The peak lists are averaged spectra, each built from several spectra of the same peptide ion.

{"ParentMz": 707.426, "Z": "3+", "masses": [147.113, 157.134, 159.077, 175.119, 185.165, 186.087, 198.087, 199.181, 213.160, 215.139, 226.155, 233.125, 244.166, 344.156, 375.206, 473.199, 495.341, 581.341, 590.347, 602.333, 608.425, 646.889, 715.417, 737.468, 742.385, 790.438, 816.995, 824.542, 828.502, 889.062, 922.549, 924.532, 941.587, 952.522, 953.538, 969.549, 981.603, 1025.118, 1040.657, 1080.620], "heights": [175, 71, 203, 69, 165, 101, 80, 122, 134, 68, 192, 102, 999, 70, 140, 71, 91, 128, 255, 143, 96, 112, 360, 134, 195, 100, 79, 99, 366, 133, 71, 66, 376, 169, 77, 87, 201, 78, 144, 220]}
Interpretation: ASGQEIRPLKVLILNLMPK
Confidence: secure, 99%
Alternatives: none
Modified residues: none
Chemical formula: C96H170N26O25S
Monoisotopic mass: 2119.2551 Da
Backbone bonds with an ion: 15 of 18
Organism: Escherichia coli
Residues the ladder does not order: G3-Q4, I6-R7, P8-L9
Marked peaks:
147.113  y1
159.077  b2
185.165  internal VL-CO
186.087  internal GQ
198.087  b3-H2O
213.160  internal VL
226.155  y2-H2O
244.166  y2
344.156  b4
375.206  y3
473.199  b5
495.341  internal RPLK
581.341  b11-H2O(2+)
590.347  b11(2+)
602.333  y5
646.889  b12(2+)
715.417  y6
742.385  b7
816.995  b15(2+)
824.542  y14(2+)
828.502  y7
889.062  y15(2+)
924.532  a9
941.587  y8
952.522  b9
953.538  b9 iso1
981.603  y17(2+)
1025.118  y18(2+)
1040.657  y9
1080.620  b10

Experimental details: Organism: Escherichia coli. The method of fragmentation was HCD.